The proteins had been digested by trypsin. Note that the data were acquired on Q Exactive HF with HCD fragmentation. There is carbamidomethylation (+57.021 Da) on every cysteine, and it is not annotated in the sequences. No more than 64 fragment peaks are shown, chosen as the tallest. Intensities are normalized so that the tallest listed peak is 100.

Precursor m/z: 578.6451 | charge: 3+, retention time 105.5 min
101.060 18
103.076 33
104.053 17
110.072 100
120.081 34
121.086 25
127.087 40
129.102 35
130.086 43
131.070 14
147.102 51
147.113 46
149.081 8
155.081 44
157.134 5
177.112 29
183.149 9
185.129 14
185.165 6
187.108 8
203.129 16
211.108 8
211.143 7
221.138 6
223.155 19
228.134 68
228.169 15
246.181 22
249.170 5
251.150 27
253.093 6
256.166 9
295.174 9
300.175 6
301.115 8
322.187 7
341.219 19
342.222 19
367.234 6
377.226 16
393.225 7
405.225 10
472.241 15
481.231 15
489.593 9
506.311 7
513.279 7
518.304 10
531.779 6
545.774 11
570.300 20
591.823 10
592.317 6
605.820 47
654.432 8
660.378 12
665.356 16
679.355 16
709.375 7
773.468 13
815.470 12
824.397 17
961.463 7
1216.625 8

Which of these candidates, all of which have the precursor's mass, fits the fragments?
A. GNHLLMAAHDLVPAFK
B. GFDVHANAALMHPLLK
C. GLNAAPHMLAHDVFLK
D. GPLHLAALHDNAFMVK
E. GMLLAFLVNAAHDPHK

D (GPLHLAALHDNAFMVK). Matched fragment ions of the b and y series: 1 for A, 1 for B, 2 for C, 19 for D and 1 for E.

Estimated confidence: very high
Fragment matches:
y1	147.113
y2	246.181
y3	377.226
y6	709.375
y7	824.397
y8	961.463
y8++	481.231
y11	1216.625
y12++	665.356
y13+++	489.593
b2	155.081
b4	405.225
b5	518.304
b6++	295.174
b7	660.378
b8	773.468
b10++	513.279
b11++	570.300
b12++	605.820
b13++	679.355
y1-H2O	129.102
y1-NH3	130.086
y2-H2O	228.169
a2	127.087
internal LA-CO	157.134
internal PL-CO	183.149
internal LA	185.129
internal PL	211.143
internal LH-CO	223.155
internal LH	251.150
internal HD	253.093
internal LAA	256.166
internal DNA	301.115
internal HLA	322.187
internal HLAA	393.225
imm M	104.053
imm H	110.072
imm F	120.081